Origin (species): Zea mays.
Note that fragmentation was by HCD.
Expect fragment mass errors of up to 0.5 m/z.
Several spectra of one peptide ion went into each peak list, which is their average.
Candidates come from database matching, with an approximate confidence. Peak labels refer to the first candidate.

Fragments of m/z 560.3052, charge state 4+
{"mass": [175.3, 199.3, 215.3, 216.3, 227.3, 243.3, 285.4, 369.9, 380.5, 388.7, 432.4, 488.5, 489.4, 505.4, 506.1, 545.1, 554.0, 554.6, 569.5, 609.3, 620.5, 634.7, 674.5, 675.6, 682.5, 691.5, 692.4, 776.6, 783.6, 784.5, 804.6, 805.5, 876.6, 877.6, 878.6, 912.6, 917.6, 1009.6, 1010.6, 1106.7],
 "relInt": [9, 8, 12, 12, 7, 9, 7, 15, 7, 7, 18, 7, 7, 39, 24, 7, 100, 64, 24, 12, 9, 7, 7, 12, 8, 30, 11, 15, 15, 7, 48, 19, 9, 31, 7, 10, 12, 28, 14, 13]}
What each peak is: y1 175.3; y4 432.4; y5 569.5; y5²⁺ 285.4; y6 682.5; y7 783.6; y8 912.6; y9 1009.6; y9²⁺ 505.4; y10 1106.7; y10²⁺ 554.0; b7 620.5; b8 691.5; b9 804.6; b10 917.6; a9 776.6; b8 iso1 692.4; y7 iso1 784.5; b9 iso1 805.5; y9 iso1 1010.6
Ranked matches:
#1 GGGPTHLAILSQPPETIHGSLR [0.99]
Modifications: none | Molecular formula: C98H160N30O30 | Calculated mass: 2237.1917 Da | Explained intensity: 62% | Bond coverage: 12 of 21 | Stretches of unproven order: G1-L7, S11-Q12, G19-L21